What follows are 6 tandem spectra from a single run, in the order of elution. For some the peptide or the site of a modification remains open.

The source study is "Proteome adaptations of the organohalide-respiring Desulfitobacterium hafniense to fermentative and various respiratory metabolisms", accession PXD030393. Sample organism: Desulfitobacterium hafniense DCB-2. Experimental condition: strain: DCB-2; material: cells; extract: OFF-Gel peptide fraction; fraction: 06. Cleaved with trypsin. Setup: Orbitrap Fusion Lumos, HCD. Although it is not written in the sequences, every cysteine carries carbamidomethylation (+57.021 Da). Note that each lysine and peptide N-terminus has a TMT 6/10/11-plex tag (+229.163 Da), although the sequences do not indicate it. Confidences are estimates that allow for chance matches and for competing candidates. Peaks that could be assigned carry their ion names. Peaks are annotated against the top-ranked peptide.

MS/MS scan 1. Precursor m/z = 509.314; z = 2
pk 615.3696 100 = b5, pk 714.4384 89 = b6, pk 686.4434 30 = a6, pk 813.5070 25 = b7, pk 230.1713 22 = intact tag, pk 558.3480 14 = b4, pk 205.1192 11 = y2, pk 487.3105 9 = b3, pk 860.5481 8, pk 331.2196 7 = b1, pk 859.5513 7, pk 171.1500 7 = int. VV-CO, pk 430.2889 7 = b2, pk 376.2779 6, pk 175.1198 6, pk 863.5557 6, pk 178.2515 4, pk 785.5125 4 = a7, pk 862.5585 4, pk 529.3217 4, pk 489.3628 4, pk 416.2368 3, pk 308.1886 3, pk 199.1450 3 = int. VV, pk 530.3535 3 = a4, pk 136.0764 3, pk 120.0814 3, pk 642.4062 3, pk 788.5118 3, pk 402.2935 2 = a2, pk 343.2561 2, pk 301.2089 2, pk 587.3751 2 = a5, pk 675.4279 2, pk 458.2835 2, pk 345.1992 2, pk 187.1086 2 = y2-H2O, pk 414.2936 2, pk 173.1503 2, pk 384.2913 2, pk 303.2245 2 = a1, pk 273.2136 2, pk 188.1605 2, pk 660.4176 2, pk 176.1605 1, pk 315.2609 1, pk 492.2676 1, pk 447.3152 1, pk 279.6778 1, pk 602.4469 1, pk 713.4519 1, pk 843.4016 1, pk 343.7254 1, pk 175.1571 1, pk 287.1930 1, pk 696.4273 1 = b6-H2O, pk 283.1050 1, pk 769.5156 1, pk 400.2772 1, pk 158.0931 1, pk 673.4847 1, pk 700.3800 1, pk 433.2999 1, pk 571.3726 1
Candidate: TVGAGVVVS (confident)
Mods: only the fixed ones; Intensity explained: 76%; Bond coverage: 7 of 8; From protein: Elongation factor Tu (tuf, B8G1W4); Cleavage: one end was not made by the enzyme

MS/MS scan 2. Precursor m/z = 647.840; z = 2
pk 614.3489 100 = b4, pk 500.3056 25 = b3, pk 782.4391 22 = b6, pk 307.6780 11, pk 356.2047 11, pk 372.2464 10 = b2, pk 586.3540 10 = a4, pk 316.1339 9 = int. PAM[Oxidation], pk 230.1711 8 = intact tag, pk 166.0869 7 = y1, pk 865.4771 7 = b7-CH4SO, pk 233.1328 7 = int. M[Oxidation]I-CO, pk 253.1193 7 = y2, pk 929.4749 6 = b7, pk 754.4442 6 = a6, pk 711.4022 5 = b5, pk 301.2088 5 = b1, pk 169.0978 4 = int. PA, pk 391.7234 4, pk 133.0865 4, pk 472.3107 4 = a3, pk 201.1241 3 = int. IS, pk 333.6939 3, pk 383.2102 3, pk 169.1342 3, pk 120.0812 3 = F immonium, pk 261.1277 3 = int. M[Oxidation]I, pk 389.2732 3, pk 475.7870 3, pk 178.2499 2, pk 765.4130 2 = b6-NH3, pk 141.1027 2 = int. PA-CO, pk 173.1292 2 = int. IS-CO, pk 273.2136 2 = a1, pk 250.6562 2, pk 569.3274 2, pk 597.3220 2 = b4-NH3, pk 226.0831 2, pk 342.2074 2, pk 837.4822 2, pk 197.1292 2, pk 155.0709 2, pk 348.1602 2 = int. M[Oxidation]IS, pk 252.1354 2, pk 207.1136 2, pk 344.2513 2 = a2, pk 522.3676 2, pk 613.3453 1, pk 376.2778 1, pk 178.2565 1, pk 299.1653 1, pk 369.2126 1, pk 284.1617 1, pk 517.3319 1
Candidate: AAQNPAM[Oxidation]ISF (confident)
Mods: oxidation on M7; Intensity explained: 78%; Bond coverage: 9 of 9; From protein: Putative transcriptional regulator, GntR family (Dhaf_3288, B8G2F6); Cleavage: one end was not made by the enzyme

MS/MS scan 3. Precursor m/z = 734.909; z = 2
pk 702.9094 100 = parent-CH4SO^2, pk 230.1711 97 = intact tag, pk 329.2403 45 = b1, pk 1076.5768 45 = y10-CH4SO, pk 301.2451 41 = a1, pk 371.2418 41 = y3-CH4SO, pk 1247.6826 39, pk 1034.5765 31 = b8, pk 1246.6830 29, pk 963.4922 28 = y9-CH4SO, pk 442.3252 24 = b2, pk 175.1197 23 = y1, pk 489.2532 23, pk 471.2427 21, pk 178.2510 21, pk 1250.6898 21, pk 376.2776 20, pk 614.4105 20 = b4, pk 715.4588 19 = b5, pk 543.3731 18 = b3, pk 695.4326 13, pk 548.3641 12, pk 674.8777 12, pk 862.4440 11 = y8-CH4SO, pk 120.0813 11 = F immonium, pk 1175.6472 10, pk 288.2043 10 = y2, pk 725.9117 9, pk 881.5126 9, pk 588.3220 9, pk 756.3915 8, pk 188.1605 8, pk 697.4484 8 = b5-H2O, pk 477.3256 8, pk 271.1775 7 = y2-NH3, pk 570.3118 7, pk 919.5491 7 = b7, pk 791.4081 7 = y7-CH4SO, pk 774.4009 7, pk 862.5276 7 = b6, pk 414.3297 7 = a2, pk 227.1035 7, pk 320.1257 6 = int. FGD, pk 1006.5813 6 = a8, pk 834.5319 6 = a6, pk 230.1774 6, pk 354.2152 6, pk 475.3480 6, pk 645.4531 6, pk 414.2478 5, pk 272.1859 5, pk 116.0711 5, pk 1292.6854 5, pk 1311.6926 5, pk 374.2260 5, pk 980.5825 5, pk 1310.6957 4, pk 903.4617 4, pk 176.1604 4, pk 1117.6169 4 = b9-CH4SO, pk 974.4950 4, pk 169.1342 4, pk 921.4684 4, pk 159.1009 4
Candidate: VITATFGDM[Oxidation]IR (confident)
Mods: oxidation on M9; Intensity explained: 62%; Bond coverage: 10 of 10; From protein: Hydrogenase expression/formation protein HypD (Dhaf_3634, B8FQW4); Cleavage: one end was not made by the enzyme

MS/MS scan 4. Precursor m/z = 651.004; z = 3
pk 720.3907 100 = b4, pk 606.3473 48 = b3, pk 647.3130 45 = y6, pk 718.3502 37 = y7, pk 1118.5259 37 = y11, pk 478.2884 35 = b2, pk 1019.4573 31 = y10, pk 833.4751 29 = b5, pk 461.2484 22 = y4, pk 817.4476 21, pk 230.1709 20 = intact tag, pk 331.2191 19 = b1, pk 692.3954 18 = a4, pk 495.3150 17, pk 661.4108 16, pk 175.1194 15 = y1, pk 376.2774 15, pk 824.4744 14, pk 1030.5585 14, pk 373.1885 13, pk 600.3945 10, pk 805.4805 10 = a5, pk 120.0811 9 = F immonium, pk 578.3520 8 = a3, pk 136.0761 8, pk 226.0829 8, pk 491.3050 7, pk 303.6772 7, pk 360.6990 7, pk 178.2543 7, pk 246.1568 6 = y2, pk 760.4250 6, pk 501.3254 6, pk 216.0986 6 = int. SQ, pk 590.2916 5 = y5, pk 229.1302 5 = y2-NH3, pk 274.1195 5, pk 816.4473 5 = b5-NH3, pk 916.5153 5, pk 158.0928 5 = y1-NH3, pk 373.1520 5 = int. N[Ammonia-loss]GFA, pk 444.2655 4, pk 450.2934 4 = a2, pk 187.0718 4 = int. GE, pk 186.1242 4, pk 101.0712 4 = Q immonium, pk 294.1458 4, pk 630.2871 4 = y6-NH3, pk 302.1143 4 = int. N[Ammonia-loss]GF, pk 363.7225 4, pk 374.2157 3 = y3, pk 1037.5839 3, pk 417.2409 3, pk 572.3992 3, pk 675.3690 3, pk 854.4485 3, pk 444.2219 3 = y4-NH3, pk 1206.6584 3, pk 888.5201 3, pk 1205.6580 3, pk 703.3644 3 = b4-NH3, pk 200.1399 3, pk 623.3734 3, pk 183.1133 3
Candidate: TFQNLVN[Ammonia-loss]GFAGESQAR (leaning)

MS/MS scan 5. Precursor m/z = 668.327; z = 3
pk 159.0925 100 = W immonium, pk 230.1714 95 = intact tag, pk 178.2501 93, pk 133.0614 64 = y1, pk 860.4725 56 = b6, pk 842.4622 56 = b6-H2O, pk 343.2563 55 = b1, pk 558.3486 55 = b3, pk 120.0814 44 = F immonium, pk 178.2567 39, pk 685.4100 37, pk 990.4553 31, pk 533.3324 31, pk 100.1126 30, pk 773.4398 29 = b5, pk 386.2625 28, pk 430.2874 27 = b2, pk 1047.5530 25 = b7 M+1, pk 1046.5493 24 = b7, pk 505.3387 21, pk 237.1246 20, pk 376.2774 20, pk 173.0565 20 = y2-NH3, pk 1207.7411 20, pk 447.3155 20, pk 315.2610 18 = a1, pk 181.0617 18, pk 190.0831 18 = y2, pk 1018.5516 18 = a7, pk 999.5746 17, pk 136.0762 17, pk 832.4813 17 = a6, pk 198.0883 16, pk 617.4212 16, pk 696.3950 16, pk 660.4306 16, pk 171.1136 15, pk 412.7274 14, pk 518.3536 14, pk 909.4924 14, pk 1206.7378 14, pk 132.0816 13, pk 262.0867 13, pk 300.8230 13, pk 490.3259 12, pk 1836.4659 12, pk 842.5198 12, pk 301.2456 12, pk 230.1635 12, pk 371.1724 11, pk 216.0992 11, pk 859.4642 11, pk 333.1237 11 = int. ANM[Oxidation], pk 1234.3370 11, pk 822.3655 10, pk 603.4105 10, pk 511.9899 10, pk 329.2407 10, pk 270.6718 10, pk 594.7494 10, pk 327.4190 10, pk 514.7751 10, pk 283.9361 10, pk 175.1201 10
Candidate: LSQQSSWLANM[Oxidation]FSSGN at M+1 (fairly confident) / LSQQSSWLSNMFSSGN at M+1 (doubtful)
The evidence is split between these peptides.
Mods: oxidation on M11; Intensity explained: 47%; Bond coverage: 8 of 15; From protein: Flagellar hook-associated protein 2 (Dhaf_4166, B8FTT2)

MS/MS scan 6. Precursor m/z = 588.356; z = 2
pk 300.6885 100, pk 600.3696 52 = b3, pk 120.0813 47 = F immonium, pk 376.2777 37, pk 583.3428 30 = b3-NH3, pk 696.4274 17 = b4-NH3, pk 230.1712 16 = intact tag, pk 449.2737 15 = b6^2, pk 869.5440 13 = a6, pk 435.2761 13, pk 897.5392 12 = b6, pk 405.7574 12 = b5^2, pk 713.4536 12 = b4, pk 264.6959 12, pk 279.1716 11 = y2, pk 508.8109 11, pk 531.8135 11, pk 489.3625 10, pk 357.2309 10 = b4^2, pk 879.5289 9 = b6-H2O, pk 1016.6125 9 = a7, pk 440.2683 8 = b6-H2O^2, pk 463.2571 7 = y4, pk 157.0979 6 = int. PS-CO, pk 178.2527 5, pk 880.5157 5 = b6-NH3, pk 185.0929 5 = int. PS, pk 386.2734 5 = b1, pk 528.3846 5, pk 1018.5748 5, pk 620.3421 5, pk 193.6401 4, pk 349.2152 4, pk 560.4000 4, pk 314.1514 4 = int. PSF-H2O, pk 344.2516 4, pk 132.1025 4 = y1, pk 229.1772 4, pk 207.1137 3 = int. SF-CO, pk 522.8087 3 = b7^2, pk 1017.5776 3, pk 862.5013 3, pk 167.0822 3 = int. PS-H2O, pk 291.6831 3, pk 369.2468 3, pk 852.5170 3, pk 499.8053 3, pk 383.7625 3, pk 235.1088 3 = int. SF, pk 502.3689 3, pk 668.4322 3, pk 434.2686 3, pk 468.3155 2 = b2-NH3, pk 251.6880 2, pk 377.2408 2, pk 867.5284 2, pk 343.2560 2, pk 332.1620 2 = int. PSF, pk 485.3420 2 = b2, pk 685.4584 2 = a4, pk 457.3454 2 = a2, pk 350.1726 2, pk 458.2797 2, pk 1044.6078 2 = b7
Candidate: RVDIPSFL (confident)
Mods: only the fixed ones; Intensity explained: 55%; Bond coverage: 7 of 7; From protein: Small ribosomal subunit protein uS4 (rpsD, B8G1Z3); Cleavage: one end was not made by the enzyme